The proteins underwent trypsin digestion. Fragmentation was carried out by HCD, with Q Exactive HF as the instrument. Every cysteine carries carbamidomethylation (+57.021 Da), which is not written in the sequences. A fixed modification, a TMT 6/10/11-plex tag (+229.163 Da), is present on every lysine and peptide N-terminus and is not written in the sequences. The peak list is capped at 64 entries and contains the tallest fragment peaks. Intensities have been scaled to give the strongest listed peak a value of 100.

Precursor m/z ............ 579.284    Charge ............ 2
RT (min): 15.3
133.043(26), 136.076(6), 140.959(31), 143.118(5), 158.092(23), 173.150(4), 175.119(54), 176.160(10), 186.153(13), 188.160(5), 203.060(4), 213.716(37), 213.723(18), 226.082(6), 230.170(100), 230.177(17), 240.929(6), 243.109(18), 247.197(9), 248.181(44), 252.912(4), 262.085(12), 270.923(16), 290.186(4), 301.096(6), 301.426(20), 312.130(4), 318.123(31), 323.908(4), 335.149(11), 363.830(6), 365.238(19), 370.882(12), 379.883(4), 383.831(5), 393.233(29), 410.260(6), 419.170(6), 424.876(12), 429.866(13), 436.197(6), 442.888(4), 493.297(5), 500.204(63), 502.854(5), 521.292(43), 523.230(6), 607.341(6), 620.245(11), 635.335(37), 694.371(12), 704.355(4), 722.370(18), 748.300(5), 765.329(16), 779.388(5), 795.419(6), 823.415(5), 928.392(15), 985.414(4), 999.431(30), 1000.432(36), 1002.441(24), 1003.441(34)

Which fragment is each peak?
y1 +R = 175.119, y2 +C = 335.149, y3 +T = 436.197, y4 +S = 523.230, y6 +QN = 765.329, b1 +Y = 393.233, b2 +Q = 521.292, b3 +N = 635.335, b4 +S = 722.370, b5 +T = 823.415, y1-NH3 = 158.092, y2-NH3 = 318.123, y3-NH3 = 419.170, y5-NH3 = 620.245, y6-NH3 = 748.300, b4-H2O = 704.355, a1 = 365.238, a2 = 493.297, a3 = 607.341, a4 = 694.371, a5 = 795.419, immonium C(cam) = 133.043, immonium Y = 136.076, intact tag = 230.170

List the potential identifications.
  YQNSTCR | 99%

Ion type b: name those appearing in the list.
b1, b2, b3, b4 and b5.

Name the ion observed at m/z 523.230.
m/z 523.230 is due to y4, that is, the last 4 residues (STCR), charge 1+.